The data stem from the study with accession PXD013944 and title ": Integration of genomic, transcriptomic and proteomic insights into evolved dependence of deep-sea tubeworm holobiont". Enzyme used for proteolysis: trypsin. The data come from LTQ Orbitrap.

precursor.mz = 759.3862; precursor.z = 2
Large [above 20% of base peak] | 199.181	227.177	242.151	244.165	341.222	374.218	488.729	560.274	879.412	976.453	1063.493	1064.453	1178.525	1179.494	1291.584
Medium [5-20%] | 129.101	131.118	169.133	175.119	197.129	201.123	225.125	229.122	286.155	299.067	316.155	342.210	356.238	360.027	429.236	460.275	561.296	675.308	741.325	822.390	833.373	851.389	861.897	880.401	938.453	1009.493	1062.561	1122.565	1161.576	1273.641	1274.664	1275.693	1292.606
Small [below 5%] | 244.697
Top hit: ILIDSPGFDADAQR
Confidence: 99%
Modifications: none | Monoisotopic mass: 1516.7522 Da | Error: +3.7 ppm | Share of listed intensity explained: 58% | Backbone bonds with an ion: 10 of 13 | Observed mass: 1516.758 Da
Marked peaks: 175.119 is y1, 199.181 is a2, 201.123 is int. ID-CO, 227.177 is b2, 229.122 is int. ID, 286.155 is y2-NH3, 374.218 is y3, 429.236 is int. LIDS, 488.729 is y9²⁺, 560.274 is y5, 675.308 is y6, 822.390 is y7, 879.412 is y8, 976.453 is y9, 1063.493 is y10, 1178.525 is y11, 1291.584 is y12